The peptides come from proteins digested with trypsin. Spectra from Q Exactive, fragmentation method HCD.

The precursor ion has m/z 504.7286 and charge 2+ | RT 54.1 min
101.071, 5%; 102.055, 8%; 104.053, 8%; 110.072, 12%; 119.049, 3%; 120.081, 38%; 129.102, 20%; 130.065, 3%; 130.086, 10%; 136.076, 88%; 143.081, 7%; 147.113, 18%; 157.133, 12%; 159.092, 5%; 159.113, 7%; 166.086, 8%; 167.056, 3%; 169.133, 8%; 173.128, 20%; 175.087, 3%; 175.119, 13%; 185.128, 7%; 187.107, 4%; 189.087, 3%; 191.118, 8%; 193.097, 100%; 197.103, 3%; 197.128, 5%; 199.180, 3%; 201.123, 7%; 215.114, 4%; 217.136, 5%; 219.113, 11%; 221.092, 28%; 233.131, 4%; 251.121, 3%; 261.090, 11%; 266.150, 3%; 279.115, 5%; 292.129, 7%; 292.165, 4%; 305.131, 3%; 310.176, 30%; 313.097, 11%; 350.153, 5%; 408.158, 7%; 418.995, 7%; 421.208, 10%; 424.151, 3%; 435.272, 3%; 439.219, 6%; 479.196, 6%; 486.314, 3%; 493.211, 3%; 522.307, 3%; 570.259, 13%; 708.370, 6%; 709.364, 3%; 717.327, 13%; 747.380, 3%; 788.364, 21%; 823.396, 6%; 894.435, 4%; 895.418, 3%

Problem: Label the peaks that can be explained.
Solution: 147.113 = y1 +K | 310.176 = y2 +Y | 439.219 = y3 +E | 570.259 = y4 +M | 717.327 = y5 +F | 788.364 = y6 +A | 221.092 = b2 +GY | 292.129 = b3 +A | 129.102 = y1-H2O | 130.086 = y1-NH3 | 292.165 = y2-H2O | 421.208 = y3-H2O | 193.097 = a2 | 191.118 = int AF-CO | 219.113 = int AF | 251.121 = int FM-CO | 261.090 = int ME | 279.115 = int FM | 350.153 = int AFM | 408.158 = int FME | 424.151 = int MEY | 479.196 = int AFME | 102.055 = Imm-E | 104.053 = Imm-M | 120.081 = Imm-F | 136.076 = Imm-Y

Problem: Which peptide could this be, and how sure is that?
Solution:
1. GYAFMEYK: confident

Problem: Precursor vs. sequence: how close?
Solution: Error in ppm: +0.4 (calculated m/z 504.7284).

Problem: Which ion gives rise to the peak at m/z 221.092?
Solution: The ion observed at m/z 221.092 is b2. It represents the first 2 residues (GY), charge 1+.